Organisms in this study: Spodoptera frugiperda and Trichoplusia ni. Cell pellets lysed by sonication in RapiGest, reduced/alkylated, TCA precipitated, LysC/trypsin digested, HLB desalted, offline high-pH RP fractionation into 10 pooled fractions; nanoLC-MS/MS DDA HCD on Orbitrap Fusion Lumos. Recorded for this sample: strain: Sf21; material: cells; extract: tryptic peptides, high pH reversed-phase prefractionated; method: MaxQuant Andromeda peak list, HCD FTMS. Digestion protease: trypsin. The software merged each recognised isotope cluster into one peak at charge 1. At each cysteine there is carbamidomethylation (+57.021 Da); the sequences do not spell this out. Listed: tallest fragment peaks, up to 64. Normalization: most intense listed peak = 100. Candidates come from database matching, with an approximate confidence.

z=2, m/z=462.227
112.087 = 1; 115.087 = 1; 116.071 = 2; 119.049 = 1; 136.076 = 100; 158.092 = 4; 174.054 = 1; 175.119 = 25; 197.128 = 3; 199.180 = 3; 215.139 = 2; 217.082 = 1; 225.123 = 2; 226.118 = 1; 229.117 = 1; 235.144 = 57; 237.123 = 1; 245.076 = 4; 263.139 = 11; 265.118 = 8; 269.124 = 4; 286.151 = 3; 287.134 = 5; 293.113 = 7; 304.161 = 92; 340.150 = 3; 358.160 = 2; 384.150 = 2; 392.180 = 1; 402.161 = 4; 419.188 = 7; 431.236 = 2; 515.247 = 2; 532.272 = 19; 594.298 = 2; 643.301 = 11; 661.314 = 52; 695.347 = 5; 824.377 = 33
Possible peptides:
1. VYELDER (confidence 0.99)
Modified residues: none; Share of listed intensity explained: 93%; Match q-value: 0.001; Taxon: Spodoptera frugiperda; Observed mass: 922.439 Da; Residues whose order the peaks leave open: none
Annotated peaks:
112.087 → imm(R-NH3)
136.076 → imm(Y)
158.092 → y1-NH3
175.119 → y1
217.082 → int DE-CO
229.117 → int LD
235.144 → a2
245.076 → int DE
263.139 → b2
265.118 → int YE-CO
286.151 → y2-H2O
287.134 → y2-NH3
293.113 → int YE
304.161 → y2
340.150 → int ELD-H2O
358.160 → int ELD
392.180 → b3
402.161 → y3-NH3
419.188 → y3
515.247 → y4-NH3
532.272 → y4
643.301 → y5-H2O
661.314 → y5
824.377 → y6